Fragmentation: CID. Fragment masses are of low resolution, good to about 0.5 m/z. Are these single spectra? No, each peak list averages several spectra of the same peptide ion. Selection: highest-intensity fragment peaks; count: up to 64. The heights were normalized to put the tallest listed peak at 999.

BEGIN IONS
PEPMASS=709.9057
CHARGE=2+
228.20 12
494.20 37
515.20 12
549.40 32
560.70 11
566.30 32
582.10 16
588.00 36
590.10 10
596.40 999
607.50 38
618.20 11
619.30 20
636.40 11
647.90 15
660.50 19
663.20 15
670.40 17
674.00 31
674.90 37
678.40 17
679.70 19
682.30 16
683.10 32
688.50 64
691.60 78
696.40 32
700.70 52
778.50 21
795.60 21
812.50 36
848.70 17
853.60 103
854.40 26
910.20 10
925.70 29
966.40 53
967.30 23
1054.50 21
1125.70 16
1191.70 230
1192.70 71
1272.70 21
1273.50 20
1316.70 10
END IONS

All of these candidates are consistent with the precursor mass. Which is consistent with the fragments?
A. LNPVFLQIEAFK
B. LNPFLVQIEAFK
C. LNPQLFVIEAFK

LNPQLFVIEAFK (C). In terms of matched b and y ions, the counts are 11 for A, 10 for B and 13 for C.

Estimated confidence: almost certain
Fragment annotation:
ion	m/z
y4	494.20
b5-NH3	549.40
b5	566.30
y10++	596.40
y5	607.50
y6-H2O	688.50
b6-NH3	696.40
b7-NH3	795.60
b7	812.50
y7	853.60
y7 iso1	854.40
b8	925.70
y8	966.40
y8 iso1	967.30
b9	1054.50
b10	1125.70
y10	1191.70
y10 iso1	1192.70
b11	1272.70
b11 iso1	1273.50